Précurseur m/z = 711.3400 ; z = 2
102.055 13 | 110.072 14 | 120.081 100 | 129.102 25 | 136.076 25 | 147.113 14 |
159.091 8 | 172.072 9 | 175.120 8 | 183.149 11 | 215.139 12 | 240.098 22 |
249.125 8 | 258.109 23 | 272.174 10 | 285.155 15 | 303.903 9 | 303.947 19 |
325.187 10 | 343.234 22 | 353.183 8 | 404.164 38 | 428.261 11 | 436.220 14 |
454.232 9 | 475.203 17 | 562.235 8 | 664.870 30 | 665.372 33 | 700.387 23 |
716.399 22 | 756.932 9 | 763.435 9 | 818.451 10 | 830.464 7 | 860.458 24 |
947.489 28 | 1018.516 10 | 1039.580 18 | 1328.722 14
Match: C[+39.9949]LFASGSPFEPVK
Assignment confidence: moderate
Lower-ranked matches: none found
Peak identities: 102.055 immonium E; 120.081 immonium F; 129.102 y1-H2O; 147.113 y1; 343.234 y3; 404.164 b3; 475.203 b4; 562.235 b5; 716.399 y6; 860.458 y8; 947.489 y9; 1018.516 y10

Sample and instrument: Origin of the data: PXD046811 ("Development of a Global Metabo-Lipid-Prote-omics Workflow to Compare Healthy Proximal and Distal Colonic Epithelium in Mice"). Derived from Mus musculus. Conditions of this sample: genotype: wild type; health: healthy. Digested with trypsin. The measurements used Q Exactive HF-X as the mass spectrometer and HCD for fragmentation.